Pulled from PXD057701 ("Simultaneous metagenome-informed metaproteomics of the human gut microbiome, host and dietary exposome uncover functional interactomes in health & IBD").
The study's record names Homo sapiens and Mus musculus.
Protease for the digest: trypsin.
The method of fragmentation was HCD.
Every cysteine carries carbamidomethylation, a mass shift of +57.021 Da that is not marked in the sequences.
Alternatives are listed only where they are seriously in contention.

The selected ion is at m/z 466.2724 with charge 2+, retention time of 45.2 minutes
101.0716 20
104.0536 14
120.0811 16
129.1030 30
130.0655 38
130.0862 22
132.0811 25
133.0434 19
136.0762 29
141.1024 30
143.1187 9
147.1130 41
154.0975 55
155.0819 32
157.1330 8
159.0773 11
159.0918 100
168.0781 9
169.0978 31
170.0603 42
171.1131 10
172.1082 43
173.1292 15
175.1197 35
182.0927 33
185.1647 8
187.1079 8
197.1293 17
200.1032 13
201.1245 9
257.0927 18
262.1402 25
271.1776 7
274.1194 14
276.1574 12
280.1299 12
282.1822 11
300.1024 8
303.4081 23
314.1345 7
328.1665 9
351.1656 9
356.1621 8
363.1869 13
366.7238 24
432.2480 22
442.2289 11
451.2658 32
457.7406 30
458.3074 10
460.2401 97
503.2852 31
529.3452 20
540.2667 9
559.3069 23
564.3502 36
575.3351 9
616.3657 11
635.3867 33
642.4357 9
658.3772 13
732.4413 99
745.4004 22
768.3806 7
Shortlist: {"QAPAIYLR": "99%"}
Formula: C43H70N12O11 | Monoisotopic mass: 930.5287 Da | Neutral mass: 930.530 Da | Residues the ladder does not order: Q1-A2, Y6-L7
Peak identities: [(175.1197, "y1"), (451.2658, "y3"), (564.3502, "y4"), (635.3867, "y5"), (732.4413, "y6"), (366.7238, "y6^2+"), (200.1032, "b2"), (271.1776, "y2-17"), (182.0927, "b2-18"), (280.1299, "b3-17"), (351.1656, "b4-17"), (101.0716, "a1"), (172.1082, "a2"), (282.1822, "internal PAI"), (136.0762, "imm(Y)")]